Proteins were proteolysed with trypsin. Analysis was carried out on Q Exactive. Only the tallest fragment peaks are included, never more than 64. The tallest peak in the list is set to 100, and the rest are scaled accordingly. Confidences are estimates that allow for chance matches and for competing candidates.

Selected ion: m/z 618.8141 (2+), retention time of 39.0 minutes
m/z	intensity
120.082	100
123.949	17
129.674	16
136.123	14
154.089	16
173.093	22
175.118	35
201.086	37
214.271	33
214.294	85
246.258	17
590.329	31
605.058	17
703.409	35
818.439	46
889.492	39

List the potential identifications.
EAFADITNTVR (prob. 0.99)

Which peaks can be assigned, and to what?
[(175.12, "y1"), (590.33, "y5"), (703.41, "y6"), (818.44, "y7"), (201.09, "b2"), (173.09, "a2"), (120.08, "imm. F")]

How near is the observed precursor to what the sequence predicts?
The m/z should be 618.8146 in theory, so the error is -0.8 ppm.